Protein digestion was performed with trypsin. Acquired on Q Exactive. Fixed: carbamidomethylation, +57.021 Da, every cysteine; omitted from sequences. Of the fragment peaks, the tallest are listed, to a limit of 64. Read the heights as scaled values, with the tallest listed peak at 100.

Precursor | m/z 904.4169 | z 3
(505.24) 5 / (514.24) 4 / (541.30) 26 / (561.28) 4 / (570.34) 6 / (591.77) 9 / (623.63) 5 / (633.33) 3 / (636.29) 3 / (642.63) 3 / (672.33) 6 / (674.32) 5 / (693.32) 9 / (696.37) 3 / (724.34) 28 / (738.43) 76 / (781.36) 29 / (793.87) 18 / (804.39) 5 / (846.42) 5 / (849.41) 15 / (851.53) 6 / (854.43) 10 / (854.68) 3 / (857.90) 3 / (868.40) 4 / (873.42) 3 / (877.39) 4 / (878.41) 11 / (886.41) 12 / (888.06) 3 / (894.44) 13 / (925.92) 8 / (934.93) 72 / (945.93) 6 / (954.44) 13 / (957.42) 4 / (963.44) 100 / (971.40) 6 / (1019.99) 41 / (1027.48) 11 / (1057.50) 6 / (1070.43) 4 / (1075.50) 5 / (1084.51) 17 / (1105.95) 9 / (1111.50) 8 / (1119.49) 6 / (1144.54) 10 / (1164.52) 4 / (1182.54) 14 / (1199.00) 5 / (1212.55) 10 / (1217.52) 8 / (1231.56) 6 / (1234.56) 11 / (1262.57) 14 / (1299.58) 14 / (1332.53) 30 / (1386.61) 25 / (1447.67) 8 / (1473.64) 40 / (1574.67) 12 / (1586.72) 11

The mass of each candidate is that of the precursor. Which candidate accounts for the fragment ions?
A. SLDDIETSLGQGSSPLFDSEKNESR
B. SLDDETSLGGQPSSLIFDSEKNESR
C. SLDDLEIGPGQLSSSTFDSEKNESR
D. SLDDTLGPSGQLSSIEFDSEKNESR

C. Looking at matched b and y ions, we get 6 for A, 4 for B, 16 for C and 5 for D.

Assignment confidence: fairly high
Peak annotations: 963.44 is y18++, 934.93 is y17++, 1019.99 is y19++, 1473.64 is y13, 1386.61 is y12, 793.87 is y14++, 1084.51 is y20++, 849.41 is y7, 1299.58 is y11, 954.44 is y18-H2O++, 886.41 is y16++, 1586.72 is y14, 1212.55 is y10, 1111.50 is y9, 925.92 is y17-H2O++, 1075.50 is y20-H2O++, 505.24 is y4, 633.33 is y5, 857.90 is y15++